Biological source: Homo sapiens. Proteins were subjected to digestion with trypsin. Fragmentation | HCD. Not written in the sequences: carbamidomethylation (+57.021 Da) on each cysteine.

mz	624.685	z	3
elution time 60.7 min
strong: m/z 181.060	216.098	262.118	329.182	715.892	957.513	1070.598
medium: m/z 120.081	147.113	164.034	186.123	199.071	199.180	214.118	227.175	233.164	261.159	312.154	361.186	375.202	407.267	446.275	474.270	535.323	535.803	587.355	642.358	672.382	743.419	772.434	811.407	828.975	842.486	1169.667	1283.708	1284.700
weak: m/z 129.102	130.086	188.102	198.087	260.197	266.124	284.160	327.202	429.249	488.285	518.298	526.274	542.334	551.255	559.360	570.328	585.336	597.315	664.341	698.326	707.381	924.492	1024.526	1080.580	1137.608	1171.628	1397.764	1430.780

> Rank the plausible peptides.
#1 SQILFNVLDVAHQFIK (99%)

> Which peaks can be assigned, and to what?
120.081	imm F
129.102	y1-H2O
130.086	y1-NH3
147.113	y1
186.123	NV-CO internal
188.102	a2
198.087	b2-H2O
199.071	b2-NH3
199.180	IL-CO internal
214.118	NV internal
216.098	b2
227.175	IL internal
233.164	LF-CO internal
260.197	y2
261.159	LF internal
262.118	FN internal
266.124	HQ internal
312.154	b3-NH3
327.202	NVL internal
329.182	b3
361.186	FNV internal
375.202	LFN internal
407.267	y3
474.270	LFNV internal
488.285	ILFN internal
518.298	y4-NH3
526.274	HQFI internal
535.323	y4
535.803	y9²⁺
585.336	y10²⁺
642.358	y11²⁺
672.382	y5
707.381	y12-NH3²⁺
715.892	y12²⁺
743.419	y6
772.434	y13²⁺
828.975	y14²⁺
842.486	y7
957.513	y8
1070.598	y9
1169.667	y10
1283.708	y11
1430.780	y12